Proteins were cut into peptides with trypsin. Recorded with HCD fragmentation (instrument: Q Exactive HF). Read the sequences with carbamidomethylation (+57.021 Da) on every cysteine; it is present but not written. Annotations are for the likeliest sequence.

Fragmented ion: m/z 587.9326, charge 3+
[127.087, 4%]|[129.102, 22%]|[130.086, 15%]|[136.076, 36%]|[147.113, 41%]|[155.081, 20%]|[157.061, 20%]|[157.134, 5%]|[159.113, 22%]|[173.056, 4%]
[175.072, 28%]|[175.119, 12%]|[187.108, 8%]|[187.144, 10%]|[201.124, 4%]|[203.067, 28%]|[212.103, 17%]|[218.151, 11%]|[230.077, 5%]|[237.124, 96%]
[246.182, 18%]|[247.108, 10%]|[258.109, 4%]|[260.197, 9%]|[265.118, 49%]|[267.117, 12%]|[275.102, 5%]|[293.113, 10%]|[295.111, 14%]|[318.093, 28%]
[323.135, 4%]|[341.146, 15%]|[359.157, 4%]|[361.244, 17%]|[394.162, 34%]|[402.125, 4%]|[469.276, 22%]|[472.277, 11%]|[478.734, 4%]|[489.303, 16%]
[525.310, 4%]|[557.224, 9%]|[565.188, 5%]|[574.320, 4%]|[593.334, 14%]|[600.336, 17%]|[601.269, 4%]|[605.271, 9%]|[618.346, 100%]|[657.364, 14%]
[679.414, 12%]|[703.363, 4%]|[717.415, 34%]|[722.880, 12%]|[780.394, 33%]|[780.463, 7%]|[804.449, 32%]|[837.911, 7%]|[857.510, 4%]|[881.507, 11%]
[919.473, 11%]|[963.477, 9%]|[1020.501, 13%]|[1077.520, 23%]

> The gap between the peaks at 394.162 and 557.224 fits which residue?
Peak-to-peak difference 163.062; matches tyrosine (Y), residue mass 163.063.

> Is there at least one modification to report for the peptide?
No, none.

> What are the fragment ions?
618.346,y5
237.124,a2
265.118,b2
147.113,y1
136.076,Imm-Y
394.162,b3
717.415,y6
804.449,y7
203.067,internal-DS
175.072,internal-DS-CO
129.102,y1-H2O
159.113,internal-SV-CO
600.336,y5-H2O
361.244,y3
489.303,y4
341.146,internal-EQT-H2O
130.086,y1-NH3
472.277,y4-NH3
919.473,y8
247.108,b2-H2O
293.113,internal-YE
260.197,y2
557.224,b4
187.108,internal-SV
275.102,internal-YE-H2O
230.077,internal-ND
402.125,internal-NDGD
258.109,internal-EQ
173.056,internal-DG
359.157,internal-EQT

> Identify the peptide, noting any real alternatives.
- TYEYNDGDSVEQTLK [0.99]